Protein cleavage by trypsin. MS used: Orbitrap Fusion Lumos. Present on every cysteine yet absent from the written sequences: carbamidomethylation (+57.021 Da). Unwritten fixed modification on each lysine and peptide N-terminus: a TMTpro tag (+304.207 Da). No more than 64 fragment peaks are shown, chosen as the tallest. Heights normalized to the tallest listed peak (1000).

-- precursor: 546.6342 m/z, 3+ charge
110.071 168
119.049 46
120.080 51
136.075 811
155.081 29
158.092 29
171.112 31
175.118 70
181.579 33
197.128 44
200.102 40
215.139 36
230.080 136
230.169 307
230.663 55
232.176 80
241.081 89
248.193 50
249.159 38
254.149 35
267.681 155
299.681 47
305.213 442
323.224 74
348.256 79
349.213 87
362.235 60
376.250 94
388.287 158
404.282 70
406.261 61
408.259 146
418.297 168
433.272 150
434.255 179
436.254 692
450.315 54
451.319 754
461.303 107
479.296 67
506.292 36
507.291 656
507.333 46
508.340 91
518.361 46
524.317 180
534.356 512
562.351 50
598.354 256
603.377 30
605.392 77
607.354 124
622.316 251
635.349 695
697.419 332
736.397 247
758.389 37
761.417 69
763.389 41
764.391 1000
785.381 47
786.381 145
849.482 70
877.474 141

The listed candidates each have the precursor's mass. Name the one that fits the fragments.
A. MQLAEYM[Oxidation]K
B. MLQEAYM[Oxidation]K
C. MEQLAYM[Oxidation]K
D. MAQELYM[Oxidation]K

Chosen: D (MAQELYM[Oxidation]K).

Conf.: confident, 99%
Annotated peaks: [(136.075, "Imm-Y"), (200.102, "int AQ"), (267.681, "y2-64^2"), (299.681, "y2^2"), (305.213, "cleaved tag"), (408.259, "a1"), (436.254, "b1"), (451.319, "y1"), (479.296, "a2"), (507.291, "b2"), (534.356, "y2-64"), (598.354, "y2"), (607.354, "a3"), (635.349, "b3"), (697.419, "y3-64"), (736.397, "a4"), (761.417, "y3"), (764.391, "b4"), (849.482, "a5"), (877.474, "b5")]